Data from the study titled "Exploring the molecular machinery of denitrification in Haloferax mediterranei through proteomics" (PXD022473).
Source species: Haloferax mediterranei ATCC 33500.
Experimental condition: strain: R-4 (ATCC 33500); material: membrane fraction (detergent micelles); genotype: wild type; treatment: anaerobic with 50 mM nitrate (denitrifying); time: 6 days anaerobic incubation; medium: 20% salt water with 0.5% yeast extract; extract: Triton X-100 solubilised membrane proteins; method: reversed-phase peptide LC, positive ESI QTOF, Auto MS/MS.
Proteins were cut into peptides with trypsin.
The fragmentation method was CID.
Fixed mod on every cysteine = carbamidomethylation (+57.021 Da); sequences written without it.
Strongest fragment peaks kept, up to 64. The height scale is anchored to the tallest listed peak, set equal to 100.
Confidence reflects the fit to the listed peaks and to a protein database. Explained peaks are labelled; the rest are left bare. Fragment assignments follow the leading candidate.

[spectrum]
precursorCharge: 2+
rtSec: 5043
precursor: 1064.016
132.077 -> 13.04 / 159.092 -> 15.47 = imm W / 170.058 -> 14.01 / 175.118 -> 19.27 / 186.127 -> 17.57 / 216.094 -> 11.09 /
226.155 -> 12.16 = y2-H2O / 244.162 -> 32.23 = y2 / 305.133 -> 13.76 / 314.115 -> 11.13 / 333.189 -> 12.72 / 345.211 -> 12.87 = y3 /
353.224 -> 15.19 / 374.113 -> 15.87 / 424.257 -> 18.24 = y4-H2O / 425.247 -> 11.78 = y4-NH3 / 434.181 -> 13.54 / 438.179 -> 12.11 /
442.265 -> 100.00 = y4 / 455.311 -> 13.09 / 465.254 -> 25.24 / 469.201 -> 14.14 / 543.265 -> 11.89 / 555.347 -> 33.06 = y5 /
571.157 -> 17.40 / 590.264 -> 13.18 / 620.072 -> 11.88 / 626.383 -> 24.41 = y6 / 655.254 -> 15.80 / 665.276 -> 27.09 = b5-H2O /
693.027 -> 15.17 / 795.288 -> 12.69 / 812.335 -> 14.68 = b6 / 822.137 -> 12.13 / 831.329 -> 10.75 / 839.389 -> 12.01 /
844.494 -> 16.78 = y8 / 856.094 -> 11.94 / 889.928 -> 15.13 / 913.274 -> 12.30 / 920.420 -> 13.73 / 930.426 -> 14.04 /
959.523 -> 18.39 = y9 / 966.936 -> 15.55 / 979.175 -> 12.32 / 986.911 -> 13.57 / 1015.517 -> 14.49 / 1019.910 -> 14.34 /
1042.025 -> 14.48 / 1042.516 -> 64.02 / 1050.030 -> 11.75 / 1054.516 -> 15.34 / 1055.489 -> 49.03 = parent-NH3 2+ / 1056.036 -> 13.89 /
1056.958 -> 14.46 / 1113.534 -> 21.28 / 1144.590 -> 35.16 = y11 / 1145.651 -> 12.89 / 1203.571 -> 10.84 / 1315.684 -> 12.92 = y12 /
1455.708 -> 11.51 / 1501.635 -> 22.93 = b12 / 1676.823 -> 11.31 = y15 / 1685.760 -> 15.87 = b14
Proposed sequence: WTYTMEK(carb)NADAFAIPTPK, 85%
Mods: carbamylation on K7; Elemental formula: C97H143N23O29S; Backbone bonds with an ion: 10 of 17; Source protein: ABC transporter substrate-binding protein (dppA, I3R0P6); Residues: 290-307; Neutral mass: 2126.017 Da